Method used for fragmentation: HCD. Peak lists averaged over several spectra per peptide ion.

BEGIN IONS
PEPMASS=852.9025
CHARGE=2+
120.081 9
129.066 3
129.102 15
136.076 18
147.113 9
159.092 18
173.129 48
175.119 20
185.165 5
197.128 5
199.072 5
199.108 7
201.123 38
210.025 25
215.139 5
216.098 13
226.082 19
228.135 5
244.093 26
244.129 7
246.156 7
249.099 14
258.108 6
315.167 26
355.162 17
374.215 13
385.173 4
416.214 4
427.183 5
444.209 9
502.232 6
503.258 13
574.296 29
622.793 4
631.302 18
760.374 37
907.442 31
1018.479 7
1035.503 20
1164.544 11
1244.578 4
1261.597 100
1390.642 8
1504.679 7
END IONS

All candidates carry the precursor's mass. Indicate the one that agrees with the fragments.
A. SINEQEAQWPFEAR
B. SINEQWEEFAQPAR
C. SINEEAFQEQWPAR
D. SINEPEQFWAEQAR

It is D, SINEPEQFWAEQAR. Count the b and y ions that match: 9 for A, 9 for B, 9 for C and 16 for D.

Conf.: 99%
Peak identities: imm(F) at 120.081, imm(W) at 159.092, a2 at 173.129, y1 at 175.119, b2 at 201.123, int NE-CO at 216.098, int NE-H2O at 226.082, int IN at 228.135, int NE at 244.093, y2 at 246.156, int EQ at 258.108, b3 at 315.167, int PEQ at 355.162, y3 at 374.215, a4 at 416.214, b4-NH3 at 427.183, b4 at 444.209, int PEQF at 502.232, y4 at 503.258, y5 at 574.296, y10-NH3^2 at 622.793, y10^2 at 631.302, y6 at 760.374, y7 at 907.442, y8-NH3 at 1018.479, y8 at 1035.503, y9 at 1164.544, y10-NH3 at 1244.578, y10 at 1261.597, y11 at 1390.642, y12 at 1504.679